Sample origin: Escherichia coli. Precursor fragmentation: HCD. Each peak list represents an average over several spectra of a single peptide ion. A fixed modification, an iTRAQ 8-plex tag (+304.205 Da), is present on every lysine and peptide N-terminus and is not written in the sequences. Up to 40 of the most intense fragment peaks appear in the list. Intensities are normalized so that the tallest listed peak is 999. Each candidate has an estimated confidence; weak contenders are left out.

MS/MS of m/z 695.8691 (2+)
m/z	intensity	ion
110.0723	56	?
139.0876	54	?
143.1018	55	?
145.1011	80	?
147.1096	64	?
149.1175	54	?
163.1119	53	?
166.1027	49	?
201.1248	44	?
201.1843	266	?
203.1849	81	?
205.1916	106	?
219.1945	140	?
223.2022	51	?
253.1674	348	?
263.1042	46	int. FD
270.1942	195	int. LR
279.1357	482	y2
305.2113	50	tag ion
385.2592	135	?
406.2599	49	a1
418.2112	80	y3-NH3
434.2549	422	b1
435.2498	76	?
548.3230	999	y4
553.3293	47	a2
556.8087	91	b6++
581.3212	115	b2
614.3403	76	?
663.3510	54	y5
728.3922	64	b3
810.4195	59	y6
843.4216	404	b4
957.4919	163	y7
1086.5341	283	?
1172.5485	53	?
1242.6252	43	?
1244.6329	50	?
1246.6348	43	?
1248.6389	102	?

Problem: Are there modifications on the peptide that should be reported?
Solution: Negative.

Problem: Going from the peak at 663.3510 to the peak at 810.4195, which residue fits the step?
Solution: The residue mass of phenylalanine (F) is 147.0684, which matches the gap of 147.0685.

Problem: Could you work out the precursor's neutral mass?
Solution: 1389.724 Da, from (m/z − 1.00728) × 2.

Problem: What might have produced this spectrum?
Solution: EFFDLRPY (prob. 99%)

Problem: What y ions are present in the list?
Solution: y2, y4, y5, y6 and y7.

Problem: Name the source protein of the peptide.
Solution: S-adenosylmethionine synthase (metK, P0A817), residues 332 to 339.

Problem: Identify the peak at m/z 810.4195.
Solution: The annotation at m/z 810.4195 is y6, which stands for the last 6 residues (FDLRPY), charge 1+.

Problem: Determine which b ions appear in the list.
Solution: b1, b2, b3, b4 and b6.